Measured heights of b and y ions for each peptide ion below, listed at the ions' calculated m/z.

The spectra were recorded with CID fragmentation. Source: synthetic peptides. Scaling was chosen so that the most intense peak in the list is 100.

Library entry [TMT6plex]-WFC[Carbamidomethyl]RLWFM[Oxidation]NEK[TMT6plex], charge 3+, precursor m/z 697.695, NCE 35
376.2757 <100> <y_1>
619.3613 <100> <y_3>
663.3444 <100> <b_7^2>
838.4180 <100> <y_10^2>

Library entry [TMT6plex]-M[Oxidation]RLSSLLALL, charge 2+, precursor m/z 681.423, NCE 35
523.8151 <29> <b_7^2>
559.3337 <86> <b_8^2>
615.8757 <100> <b_9^2>
1117.6600 <14> <b_8>

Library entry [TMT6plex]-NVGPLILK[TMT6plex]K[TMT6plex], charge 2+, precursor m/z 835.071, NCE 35
344.2131 <53> <b_1>
376.2757 <28> <y_1>
443.2816 <34> <b_2>
480.3545 <6> <y_4^2>
500.3030 <27> <b_3>
585.4229 <15> <y_6^2>
597.3558 <3> <b_4>
613.9337 <16> <y_7^2>
647.4366 <38> <b_8^2>
663.4679 <21> <y_8^2>
710.4398 <25> <b_5>
733.5336 <37> <y_2>
823.5239 <36> <b_6>
846.6177 <49> <y_3>
936.6080 <18> <b_7>
959.7018 <23> <y_4>
1072.7858 <6> <y_5>
1169.8386 <46> <y_6>
1226.8601 <100> <y_7>
1293.8658 <22> <b_8>
1325.9285 <20> <y_8>

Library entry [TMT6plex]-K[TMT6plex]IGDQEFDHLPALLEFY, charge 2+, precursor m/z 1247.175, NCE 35
571.2762 <2> <y_4>
587.4281 <11> <b_1>
684.3603 <2> <y_5>
696.3822 <46> <b_8^2>
700.5121 <7> <b_2>
755.3974 <6> <y_6>
757.5336 <5> <b_3>
764.9116 <68> <b_9^2>
821.4537 <59> <b_10^2>
852.4502 <44> <y_7>
869.9800 <7> <b_11^2>
872.5605 <77> <b_4>
897.4227 <3> <y_15^2>
905.4986 <31> <b_12^2>
962.0406 <55> <b_13^2>
965.5342 <6> <y_8>
1000.6191 <6> <b_5>
1018.5827 <45> <b_14^2>
1083.1040 <92> <b_15^2>
1102.5931 <24> <y_9>
1129.6617 <12> <b_6>
1156.6382 <57> <b_16^2>
1217.6201 <3> <y_10>
1276.7301 <8> <b_7>
1364.6885 <2> <y_11>
1391.7571 <75> <b_8>
1528.8160 <52> <b_9>
1621.7897 <8> <y_13>
1641.9000 <100> <b_10>
1793.8381 <2> <y_15>
1906.9221 <4> <y_16>

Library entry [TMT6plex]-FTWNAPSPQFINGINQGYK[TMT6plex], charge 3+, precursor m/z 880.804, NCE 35
362.7132 <2> <y_4^2>
376.2757 <50> <y_1>
377.2386 <14> <b_1>
419.7346 <4> <y_5^2>
476.2767 <3> <y_6^2>
478.2863 <7> <b_2>
504.7874 <5> <y_7^2>
539.3391 <25> <y_2>
561.8089 <7> <y_8^2>
596.3605 <63> <y_3>
618.3509 <5> <y_9^2>
664.3656 <9> <b_3>
691.8851 <5> <y_10^2>
724.4191 <32> <y_4>
755.9144 <3> <y_11^2>
778.4086 <26> <b_4>
804.4408 <48> <y_12^2>
838.4620 <88> <y_5>
847.9568 <5> <y_13^2>
849.4457 <100> <b_5>
896.4832 <31> <y_14^2>
932.0018 <14> <y_15^2>
946.4984 <4> <b_6>
951.5461 <9> <y_6>
989.0232 <3> <y_16^2>
1008.5676 <28> <y_7>
1033.5304 <50> <b_7>
1082.0629 <3> <y_17^2>
1122.6105 <35> <y_8>
1132.5867 <2> <y_18^2>
1235.6946 <8> <y_9>
1258.6418 <10> <b_9>
1382.7629 <4> <y_10>
1405.7102 <6> <b_10>
1518.7943 <12> <b_11>
1607.8743 <2> <y_12>
1632.8372 <4> <b_12>
1802.9427 <2> <b_14>

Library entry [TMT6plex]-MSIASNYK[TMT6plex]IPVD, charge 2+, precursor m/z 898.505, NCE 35
330.1660 <2> <y_3>
361.2107 <18> <b_1>
448.2427 <7> <b_2>
561.3268 <8> <b_3>
632.3639 <8> <b_4>
677.3837 <87> <b_8^2>
719.3959 <5> <b_5>
733.9257 <100> <b_9^2>
782.4521 <8> <b_10^2>
800.5079 <5> <y_5>
831.9863 <49> <b_11^2>
833.4388 <7> <b_6>
963.5712 <3> <y_6>
996.5022 <7> <b_7>
1077.6141 <3> <y_7>
1164.6462 <5> <y_8>
1235.6833 <7> <y_9>
1348.7673 <2> <y_10>
1353.7601 <5> <b_8>
1435.7994 <3> <y_11>
1466.8441 <8> <b_9>

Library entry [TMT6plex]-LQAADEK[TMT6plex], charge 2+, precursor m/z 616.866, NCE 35
343.2543 <25> <b_1>
376.2757 <27> <y_1>
445.7427 <2> <y_6^2>
471.3128 <31> <b_2>
505.3183 <97> <y_2>
542.3500 <23> <b_3>
620.3453 <2> <y_3>
691.3824 <19> <y_4>
728.4140 <100> <b_5>
762.4195 <25> <y_5>
857.4566 <16> <b_6>
890.4781 <21> <y_6>

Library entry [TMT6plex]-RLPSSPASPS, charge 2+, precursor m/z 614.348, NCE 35
203.1026 <25> <y_2>
290.1347 <9> <y_3>
385.7397 <4> <b_5^2>
386.2713 <14> <b_1>
434.2661 <5> <b_6^2>
458.2245 <9> <y_5>
469.7847 <26> <b_7^2>
499.3554 <54> <b_2>
513.3007 <100> <b_8^2>
545.2566 <3> <y_6>
561.8271 <24> <b_9^2>
596.4081 <17> <b_3>
683.4402 <4> <b_4>
729.3414 <6> <y_8>
770.4722 <14> <b_5>
842.4254 <15> <y_9>
938.5621 <21> <b_7>
1025.5941 <44> <b_8>